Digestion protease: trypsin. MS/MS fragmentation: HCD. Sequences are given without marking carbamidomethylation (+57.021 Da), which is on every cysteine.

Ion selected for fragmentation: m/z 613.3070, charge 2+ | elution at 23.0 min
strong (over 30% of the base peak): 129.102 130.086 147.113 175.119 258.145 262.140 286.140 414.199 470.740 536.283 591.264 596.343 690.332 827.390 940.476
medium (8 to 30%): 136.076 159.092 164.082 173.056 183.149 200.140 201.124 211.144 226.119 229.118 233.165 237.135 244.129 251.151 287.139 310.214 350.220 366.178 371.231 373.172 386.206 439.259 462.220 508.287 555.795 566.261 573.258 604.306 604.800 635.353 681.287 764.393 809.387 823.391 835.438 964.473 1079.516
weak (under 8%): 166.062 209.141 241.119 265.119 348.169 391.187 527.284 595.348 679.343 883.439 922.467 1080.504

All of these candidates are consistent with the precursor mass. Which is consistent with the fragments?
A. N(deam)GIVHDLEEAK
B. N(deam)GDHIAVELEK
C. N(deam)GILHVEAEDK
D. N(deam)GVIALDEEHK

C, peptide N(deam)GILHVEAEDK. b and y ions that find a matching peak: 8 for A, 5 for B, 19 for C and 5 for D.

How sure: very high, 99%
Interpreted peaks: 129.102 -> y1-H2O+ | 130.086 -> y1-NH3+ | 147.113 -> y1+ | 173.056 -> b2+ | 201.124 -> int VE-CO | 209.141 -> int HV-CO | 229.118 -> int VE | 237.135 -> int HV | 244.129 -> y2-H2O+ | 251.151 -> int LH | 258.145 -> a3+ | 262.140 -> y2+ | 286.140 -> b3+ | 348.169 -> int HVE-H2O | 350.220 -> int LHV | 366.178 -> int HVE | 373.172 -> y3-H2O+ | 391.187 -> y3+ | 414.199 -> y7++ | 462.220 -> y4+ | 470.740 -> y8++ | 508.287 -> a5+ | 527.284 -> y9++ | 536.283 -> b5+ | 555.795 -> y10++ | 573.258 -> y5-H2O+ | 591.264 -> y5+ | 604.306 -> p-H2O++ | 604.800 -> p-NH3++ | 635.353 -> b6+ | 690.332 -> y6+ | 764.393 -> b7+ | 809.387 -> y7-H2O+ | 827.390 -> y7+ | 835.438 -> b8+ | 922.467 -> y8-H2O+ | 940.476 -> y8+ | 964.473 -> b9+